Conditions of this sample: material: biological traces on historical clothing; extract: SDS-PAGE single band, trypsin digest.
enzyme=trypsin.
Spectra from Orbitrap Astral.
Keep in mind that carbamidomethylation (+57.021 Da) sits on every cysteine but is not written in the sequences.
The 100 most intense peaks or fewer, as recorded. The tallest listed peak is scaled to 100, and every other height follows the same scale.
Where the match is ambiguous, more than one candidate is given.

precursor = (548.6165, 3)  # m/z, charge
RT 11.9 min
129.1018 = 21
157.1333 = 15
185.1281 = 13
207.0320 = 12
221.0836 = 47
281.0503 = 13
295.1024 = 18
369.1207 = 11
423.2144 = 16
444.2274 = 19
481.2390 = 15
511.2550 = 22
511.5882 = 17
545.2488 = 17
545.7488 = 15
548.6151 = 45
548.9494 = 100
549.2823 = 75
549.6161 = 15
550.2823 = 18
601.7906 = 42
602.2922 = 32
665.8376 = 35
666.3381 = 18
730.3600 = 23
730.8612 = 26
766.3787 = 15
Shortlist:
1) LAEKIEDRPDNSTR | more likely than not, 65%
2) IAEKIEDRPDNSTR | less likely, 25%
The sequence fits with Ile and with Leu.
Measured neutral mass: 1642.828 Da
Fragment matches, assuming the first: a2+ at 157.13; b2+ at 185.13; y7++ at 423.21; y11+++ at 444.23; y9++ at 545.25; y9++ 13C at 545.75; p+++ at 548.62; y10++ at 601.79; y10++ 13C at 602.29; y11++ at 665.84; y11++ 13C at 666.34; y12++ at 730.36; y12++ 13C at 730.86